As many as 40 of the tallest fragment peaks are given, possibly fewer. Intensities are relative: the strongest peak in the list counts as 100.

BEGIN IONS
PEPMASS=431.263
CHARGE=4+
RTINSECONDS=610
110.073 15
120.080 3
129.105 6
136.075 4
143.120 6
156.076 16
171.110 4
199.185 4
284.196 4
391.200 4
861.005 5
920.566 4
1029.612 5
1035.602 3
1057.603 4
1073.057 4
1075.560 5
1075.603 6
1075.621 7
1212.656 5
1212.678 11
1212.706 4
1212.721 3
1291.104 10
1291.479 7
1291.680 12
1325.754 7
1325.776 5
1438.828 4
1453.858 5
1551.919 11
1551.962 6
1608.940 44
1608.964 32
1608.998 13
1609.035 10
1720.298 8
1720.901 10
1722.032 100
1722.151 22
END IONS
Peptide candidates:
* LGLIIHHRSQKGLLH (almost certain)
Mods: none | Elemental formula: C78H132N26O18 | Matched intensity: 54% | Bonds covered: 8 of 14 | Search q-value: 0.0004 | Source protein: HLA class II histocompatibility antigen, DQ beta 1 chain (HLA-DQB1, P01920) | Residues: 247-261 | Species: Homo sapiens | Neutral mass: 1721.023 Da
Peak assignments: imm. H (110.073), a2 (143.120), y1 (156.076), b2 (171.110), b3 (284.196), y9-H2O (1057.603), y9 (1075.603), y10 (1212.678), y11 (1325.754), y12 (1438.828), b13 (1453.858), y13 (1551.919), y14 (1608.940), prec (1722.032)

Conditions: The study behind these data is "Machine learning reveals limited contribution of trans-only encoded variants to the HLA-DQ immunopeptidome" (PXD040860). Organism: Homo sapiens. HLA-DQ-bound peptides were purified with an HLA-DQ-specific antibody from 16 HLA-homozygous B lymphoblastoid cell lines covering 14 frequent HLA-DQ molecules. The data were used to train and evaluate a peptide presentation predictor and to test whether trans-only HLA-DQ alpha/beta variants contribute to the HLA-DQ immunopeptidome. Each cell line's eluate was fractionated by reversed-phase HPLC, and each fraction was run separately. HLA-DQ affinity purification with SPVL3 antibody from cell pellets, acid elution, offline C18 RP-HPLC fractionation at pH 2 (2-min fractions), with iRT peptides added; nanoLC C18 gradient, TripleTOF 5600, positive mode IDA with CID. Sample preparation did not include digestion with a protease. Spectra from TripleTOF 5600.